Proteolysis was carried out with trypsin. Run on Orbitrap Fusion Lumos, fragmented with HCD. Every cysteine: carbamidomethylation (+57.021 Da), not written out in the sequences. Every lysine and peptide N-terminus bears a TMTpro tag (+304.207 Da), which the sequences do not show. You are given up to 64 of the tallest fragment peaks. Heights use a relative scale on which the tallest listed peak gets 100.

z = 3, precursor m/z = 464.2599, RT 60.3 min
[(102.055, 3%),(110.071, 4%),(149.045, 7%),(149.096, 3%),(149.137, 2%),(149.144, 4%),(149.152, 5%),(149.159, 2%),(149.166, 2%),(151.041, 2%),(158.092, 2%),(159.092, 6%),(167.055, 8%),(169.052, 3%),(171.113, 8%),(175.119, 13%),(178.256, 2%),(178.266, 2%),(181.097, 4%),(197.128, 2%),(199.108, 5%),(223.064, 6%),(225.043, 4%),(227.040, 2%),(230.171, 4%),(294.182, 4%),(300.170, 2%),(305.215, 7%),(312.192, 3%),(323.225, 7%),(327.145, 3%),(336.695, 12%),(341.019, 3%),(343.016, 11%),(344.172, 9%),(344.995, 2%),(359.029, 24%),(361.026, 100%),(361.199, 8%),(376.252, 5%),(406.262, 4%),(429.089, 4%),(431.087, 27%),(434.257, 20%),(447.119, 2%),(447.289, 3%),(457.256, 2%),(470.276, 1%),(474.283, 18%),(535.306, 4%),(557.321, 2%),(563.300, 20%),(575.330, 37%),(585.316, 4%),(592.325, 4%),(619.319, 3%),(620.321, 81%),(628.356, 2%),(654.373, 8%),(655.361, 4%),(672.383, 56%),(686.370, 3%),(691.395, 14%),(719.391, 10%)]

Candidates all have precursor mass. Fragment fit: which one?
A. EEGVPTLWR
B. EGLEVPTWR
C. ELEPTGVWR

EEGVPTLWR, labeled A.

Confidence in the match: 0.99
Assignments: b3 620.321, y5 672.383, y4 575.330, b2 563.300, b1 434.257, y3 474.283, a4 691.395, y1 175.119, y5^2 336.695, b4 719.391, y2-17 344.172, y5-18 654.373, y2 361.199, int. PT-28 171.113, tag ion 305.215, imm(W) 159.092, int. PT 199.108, int. PT-18 181.097, y5-17 655.361, a3 592.325, a1 406.262, int. PTL-18 294.182, a2 535.306, int. PTL 312.192, imm(E) 102.055, y4-18 557.321, y3-17 457.256, y1-17 158.092, int. LW 300.170, int. VP 197.128